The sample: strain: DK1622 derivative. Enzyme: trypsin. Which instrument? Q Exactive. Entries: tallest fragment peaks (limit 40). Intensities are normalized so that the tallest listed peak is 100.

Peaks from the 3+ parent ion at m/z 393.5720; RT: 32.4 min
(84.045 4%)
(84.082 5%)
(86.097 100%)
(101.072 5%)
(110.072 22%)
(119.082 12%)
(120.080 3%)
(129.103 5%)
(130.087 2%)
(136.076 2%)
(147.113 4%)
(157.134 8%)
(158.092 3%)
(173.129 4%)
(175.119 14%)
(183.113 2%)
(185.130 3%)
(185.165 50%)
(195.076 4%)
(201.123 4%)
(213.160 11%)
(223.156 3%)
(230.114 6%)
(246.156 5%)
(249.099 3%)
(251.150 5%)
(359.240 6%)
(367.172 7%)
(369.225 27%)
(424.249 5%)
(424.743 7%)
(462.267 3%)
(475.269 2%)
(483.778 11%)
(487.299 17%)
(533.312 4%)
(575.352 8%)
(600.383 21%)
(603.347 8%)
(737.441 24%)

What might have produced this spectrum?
{"LVTQHLQLAR": 0.99}

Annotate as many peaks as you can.
  175.119 y1
  246.156 y2
  359.240 y3
  487.299 y4
  600.383 y5
  737.441 y6
  369.225 y6++
  483.778 y8++
  533.312 y9++
  213.160 b2
  158.092 y1-NH3
  424.743 y7-NH3++
  475.269 y8-NH3++
  185.165 a2
  157.134 int. LA-CO
  173.129 int. VT-CO
  183.113 int. VT-H2O
  185.130 int. LA
  201.123 int. VT
  223.156 int. HL-CO
  230.114 int. TQ
  251.150 int. HL
  367.172 int. TQH
  84.045 immonium Q-NH3
  86.097 immonium L/I
  101.072 immonium Q
  110.072 immonium H